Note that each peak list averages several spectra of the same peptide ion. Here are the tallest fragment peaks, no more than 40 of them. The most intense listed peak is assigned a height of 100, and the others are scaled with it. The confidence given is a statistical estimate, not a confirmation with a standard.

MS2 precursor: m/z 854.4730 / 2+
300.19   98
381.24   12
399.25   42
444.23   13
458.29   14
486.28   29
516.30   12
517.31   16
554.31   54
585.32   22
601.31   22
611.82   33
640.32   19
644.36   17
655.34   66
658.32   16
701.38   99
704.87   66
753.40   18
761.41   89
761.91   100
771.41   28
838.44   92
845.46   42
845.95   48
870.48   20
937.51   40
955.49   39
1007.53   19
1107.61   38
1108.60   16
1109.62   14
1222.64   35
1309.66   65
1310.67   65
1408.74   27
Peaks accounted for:
y4 516.30
y5 644.36
y6 701.38
y7 838.44
y8 937.51
y10 1107.61
y10++ 554.31
y11 1222.64
y11++ 611.82
y12 1309.66
y12++ 655.34
y13 1408.74
y13++ 704.87
y14++ 761.41
b3 300.19
b4 399.25
b5 486.28
b6 601.31
b7 658.32
b8 771.41
b9 870.48
b10 1007.53
b4-H2O 381.24
b7-H2O 640.32
b8-H2O 753.40
a5 458.29
prec-H2O++ 845.46
prec-NH3++ 845.95
y14++ 13C 761.91
y10 13C 1108.60
y10 13C2 1109.62
y12 13C 1310.67
Peptide: SVLVSN(deam)GLVHGQLLDR, probability 99%
Elemental formula: C74H126N22O24
Theoretical neutral mass: 1706.9315 Da
Share of listed intensity explained: 94%
Bond coverage: 11 of 15

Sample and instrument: This one is from Zea mays. Fragmentation: CID.